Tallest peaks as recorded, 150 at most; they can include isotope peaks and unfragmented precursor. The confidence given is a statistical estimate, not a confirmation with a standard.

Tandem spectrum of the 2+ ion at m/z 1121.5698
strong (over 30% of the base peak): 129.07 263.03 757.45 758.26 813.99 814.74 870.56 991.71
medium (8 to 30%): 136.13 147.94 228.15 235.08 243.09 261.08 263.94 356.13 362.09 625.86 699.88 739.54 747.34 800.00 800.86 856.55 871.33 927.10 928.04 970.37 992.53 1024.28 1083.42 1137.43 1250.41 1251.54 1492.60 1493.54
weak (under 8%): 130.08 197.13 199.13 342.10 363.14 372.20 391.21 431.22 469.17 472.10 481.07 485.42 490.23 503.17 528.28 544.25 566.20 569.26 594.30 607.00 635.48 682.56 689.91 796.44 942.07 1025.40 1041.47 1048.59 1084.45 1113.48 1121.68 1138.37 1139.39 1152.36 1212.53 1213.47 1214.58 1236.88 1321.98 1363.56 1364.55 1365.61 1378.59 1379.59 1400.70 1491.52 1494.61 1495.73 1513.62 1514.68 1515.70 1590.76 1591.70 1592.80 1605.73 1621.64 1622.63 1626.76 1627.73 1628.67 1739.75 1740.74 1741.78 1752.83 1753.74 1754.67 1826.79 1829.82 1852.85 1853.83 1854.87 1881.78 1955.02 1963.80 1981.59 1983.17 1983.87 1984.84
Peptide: VYVKPDMHLEGEDLLLEIE
Probability correct: 99%
Intensity explained: 50%
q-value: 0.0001
Protein: Pyruvate carboxylase (LOC108715122, A0A1L8GCZ4)
Location: 1159-1177
Protein's organism: Xenopus laevis
Measured neutral mass: 2241.125 Da
Residues the ladder does not order: V1-Y2, P5-H8, G11-E12
Fragment assignments: 136.13 immonium Y, 147.94 y1, 235.08 a2, 243.09 y2-H2O, 261.08 y2, 263.03 b2, 362.09 b3, 363.14 b3 isotope, 372.20 y3-H2O, 490.23 b4, 503.17 y4, 569.26 b5-H2O, 699.88 b12 2+, 757.45 b13 2+, 813.99 b14 2+, 870.56 b15 2+, 927.10 b16 2+, 970.37 b8, 991.71 b17 2+, 1083.42 b9, 1084.45 b9 isotope, 1212.53 b10, 1213.47 b10 isotope, 1513.62 b13, 1514.68 b13 isotope, 1626.76 b14, 1627.73 b14 isotope, 1739.75 b15, 1752.83 y15, 1753.74 y15 isotope, 1852.85 b16, 1963.80 b17-H2O

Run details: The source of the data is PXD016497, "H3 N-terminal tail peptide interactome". The sample comes from Xenopus laevis. Conditions of this sample: material: egg extract; extract: biotinylated H3.3 N-terminal tail peptide pull-down, streptavidin beads. The digestion used trypsin. Acquisition: HCD on Orbitrap Fusion. Fragment tolerance: 0.5 m/z.